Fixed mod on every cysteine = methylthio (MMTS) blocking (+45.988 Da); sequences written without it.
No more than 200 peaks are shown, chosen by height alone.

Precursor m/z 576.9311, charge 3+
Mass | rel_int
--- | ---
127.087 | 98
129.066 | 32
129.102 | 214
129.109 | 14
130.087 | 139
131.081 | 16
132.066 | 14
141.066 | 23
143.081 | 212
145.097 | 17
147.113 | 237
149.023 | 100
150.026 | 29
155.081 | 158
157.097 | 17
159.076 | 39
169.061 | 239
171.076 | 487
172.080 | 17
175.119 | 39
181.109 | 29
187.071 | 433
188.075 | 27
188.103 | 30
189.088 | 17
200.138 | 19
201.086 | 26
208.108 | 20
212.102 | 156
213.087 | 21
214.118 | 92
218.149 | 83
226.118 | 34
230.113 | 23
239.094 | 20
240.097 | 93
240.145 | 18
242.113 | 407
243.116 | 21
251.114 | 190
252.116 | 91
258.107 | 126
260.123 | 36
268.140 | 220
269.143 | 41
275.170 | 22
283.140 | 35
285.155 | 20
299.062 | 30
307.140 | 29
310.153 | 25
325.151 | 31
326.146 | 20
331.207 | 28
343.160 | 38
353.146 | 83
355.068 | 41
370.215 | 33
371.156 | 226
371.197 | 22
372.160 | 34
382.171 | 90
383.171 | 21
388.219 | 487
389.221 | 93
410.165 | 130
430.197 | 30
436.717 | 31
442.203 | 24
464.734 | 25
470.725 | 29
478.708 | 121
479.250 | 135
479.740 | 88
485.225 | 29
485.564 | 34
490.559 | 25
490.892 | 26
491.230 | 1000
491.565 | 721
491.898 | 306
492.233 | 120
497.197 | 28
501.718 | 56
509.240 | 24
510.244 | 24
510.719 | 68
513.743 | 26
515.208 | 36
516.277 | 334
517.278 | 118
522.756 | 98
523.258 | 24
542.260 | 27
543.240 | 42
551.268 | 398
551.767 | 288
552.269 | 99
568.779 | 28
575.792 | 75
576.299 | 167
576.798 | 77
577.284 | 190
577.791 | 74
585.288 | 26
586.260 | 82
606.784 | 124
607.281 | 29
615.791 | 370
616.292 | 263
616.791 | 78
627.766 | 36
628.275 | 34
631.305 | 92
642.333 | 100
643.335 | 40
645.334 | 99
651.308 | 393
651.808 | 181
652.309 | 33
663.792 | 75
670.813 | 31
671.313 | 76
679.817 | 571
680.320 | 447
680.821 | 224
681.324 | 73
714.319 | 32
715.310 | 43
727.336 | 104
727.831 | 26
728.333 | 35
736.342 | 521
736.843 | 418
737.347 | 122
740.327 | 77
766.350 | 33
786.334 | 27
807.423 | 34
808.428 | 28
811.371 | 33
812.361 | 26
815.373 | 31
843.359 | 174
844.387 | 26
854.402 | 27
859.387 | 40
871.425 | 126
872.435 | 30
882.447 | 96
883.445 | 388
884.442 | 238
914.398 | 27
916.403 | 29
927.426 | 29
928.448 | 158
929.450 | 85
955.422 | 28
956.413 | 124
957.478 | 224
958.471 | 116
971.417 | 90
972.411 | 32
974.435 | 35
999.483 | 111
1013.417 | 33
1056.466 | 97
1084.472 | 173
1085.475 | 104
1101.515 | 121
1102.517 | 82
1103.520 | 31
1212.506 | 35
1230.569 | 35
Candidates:
#1 EGAP(+15.99)GAEGSPGRDGSP(+15.99)GAK, 45%
#2 EGAP(+15.99)GAEGSP(+15.99)GRDGSPGAK, 25%
Ions assigned (top candidate): 147.11 -> y1+; 218.15 -> y2+; 275.17 -> y3+; 388.22 -> y4+; 957.48 -> y10+; 522.76 -> y11++; 551.27 -> y12++; 1230.57 -> y13+; 615.79 -> y13++; 651.31 -> y14++; 679.82 -> y15++; 736.34 -> y16++; 491.23 -> y16+++; 187.07 -> b2+; 258.11 -> b3+; 371.16 -> b4+; 627.77 -> b14++; 129.10 -> y1-H2O+; 130.09 -> y1-NH3+; 200.14 -> y2-H2O+; 371.20 -> y4-NH3+; 470.73 -> y10-NH3++; 542.26 -> y12-H2O++; 606.78 -> y13-H2O++; 670.81 -> y15-H2O++; 671.31 -> y15-NH3++; 727.34 -> y16-H2O++; 169.06 -> b2-H2O+; 240.10 -> b3-H2O+; 353.15 -> b4-H2O+; 410.17 -> b5-H2O+; 159.08 -> a2+; 230.11 -> a3+; 343.16 -> a4+; 127.09 -> int. PG-CO; 129.07 -> int. GA; 143.08 -> int. P(+15.99)G-CO; 155.08 -> int. PG; 171.08 -> int. P(+15.99)G; 201.09 -> int. AE; 242.11 -> int. GAP(+15.99); 515.21 -> int. P(+15.99)GAEGS; 172.08 -> int. P(+15.99)G iso1; 188.08 -> b2+ iso1; 243.12 -> int. GAP(+15.99) iso1; 372.16 -> b4+ iso1; 389.22 -> y4+ iso1; 491.57 -> y16+++ iso1; 491.90 -> y16+++ iso2; 492.23 -> y16+++ iso3; 523.26 -> y11++ iso1; 551.77 -> y12++ iso1; 552.27 -> y12++ iso2; 607.28 -> y13-H2O++ iso1; 616.29 -> y13++ iso1; 616.79 -> y13++ iso2; 651.81 -> y14++ iso1; 652.31 -> y14++ iso2; 680.32 -> y15++ iso1; 680.82 -> y15++ iso2; 681.32 -> y15++ iso3; 727.83 -> y16-H2O++ iso1; 728.33 -> y16-H2O++ iso2; 736.84 -> y16++ iso1; 737.35 -> y16++ iso2

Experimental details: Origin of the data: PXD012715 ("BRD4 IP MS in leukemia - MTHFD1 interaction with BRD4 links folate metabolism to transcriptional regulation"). Derived from Homo sapiens. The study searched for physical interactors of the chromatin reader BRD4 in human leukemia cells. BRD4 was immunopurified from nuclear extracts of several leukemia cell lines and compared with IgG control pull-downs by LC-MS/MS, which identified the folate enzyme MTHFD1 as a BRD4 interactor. Proteolysis was carried out with trypsin. The instrument in this experiment was Q Exactive; ions were fragmented by HCD.